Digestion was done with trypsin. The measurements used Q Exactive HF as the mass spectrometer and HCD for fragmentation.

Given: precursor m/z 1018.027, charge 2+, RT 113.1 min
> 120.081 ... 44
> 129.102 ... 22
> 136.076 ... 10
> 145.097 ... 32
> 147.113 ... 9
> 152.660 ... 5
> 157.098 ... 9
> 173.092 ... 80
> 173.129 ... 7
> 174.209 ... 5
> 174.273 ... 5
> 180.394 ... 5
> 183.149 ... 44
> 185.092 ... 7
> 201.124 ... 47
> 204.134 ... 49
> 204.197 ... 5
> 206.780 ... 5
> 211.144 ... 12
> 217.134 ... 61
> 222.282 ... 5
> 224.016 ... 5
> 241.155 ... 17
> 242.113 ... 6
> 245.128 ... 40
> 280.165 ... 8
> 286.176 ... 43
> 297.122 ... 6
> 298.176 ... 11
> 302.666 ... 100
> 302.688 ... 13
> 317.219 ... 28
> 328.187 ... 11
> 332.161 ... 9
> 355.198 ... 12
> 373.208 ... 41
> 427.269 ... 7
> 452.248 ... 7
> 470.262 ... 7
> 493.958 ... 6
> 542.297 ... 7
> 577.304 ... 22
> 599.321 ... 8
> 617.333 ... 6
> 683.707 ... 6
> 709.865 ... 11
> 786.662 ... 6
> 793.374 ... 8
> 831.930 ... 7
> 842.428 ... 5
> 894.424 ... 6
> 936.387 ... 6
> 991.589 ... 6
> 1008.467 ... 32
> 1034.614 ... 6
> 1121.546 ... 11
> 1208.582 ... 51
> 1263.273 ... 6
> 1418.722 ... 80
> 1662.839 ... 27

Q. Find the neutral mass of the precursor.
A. 2034.039 Da, i.e. (m/z − 1.00728) × 2.

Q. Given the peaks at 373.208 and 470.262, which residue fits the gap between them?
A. gap=97.054; residue=proline (P); residue mass=97.053

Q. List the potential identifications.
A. TALSPFPISINTTDMEIGK (0.99)

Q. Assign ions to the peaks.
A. 173.092 b2+; 1418.722 y13+; 217.134 internal-PF-CO; 1208.582 y11+; 204.134 y2+; 201.124 internal-LS; 120.081 imm. F; 183.149 internal-PI-CO; 286.176 b3+; 373.208 b4+; 245.128 internal-PF; 145.097 a2+; 1008.467 y9+; 317.219 y3+; 1662.839 y15+; 577.304 y5+; 129.102 y1-H2O+; 211.144 internal-PI; 355.198 b4-H2O+; 298.176 internal-LSP; 1121.546 y10+; 709.865 y13++; 157.098 internal-SP-CO; 332.161 internal-SPF; 147.113 y1+; 599.321 b6-H2O+; 280.165 internal-LSP-H2O; 793.374 y7+; 542.297 internal-PFPIS; 831.930 y15++; 173.129 internal-LS-CO; 185.092 internal-SP; 470.262 b5+; 452.248 b5-H2O+; 617.333 b6+; 894.424 y8+

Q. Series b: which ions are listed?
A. b2, b3, b4, b5 and b6.